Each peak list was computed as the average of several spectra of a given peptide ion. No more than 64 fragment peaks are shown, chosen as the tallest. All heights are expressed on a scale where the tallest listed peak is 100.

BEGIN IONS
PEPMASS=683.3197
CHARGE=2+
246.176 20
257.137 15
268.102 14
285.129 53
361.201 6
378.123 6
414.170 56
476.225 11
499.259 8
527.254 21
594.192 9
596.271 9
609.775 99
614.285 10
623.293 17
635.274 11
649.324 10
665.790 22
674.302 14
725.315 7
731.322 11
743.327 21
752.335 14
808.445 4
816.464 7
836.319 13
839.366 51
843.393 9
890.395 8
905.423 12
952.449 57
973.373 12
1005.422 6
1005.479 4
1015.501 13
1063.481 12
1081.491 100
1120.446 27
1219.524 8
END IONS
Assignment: FHELSEFDDVK (confident)
PTMs: none; Elemental formula: C62H88N14O21; Calculated mass: 1364.6248 Da; Matched intensity: 81%; Stretches of unproven order: none
Interpreted peaks:
mz,ion
246.18,y_2
361.20,y_3
476.23,y_4
623.29,y_5
752.34,y_6
839.37,y_7
952.45,y_8
1081.49,y_9
609.78,y_10 2+
285.13,b_2
414.17,b_3
527.25,b_4
614.29,b_5
743.33,b_6
890.40,b_7
1005.42,b_8
1120.45,b_9
1219.52,b_10
1063.48,y_9-H2O
596.27,b_5-H2O
725.32,b_6-H2O
257.14,a_2
499.26,a_4
674.30,prec-H2O 2+
378.12,internal-FDD

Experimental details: Organism(s): Zea mays. Which fragmentation method? CID.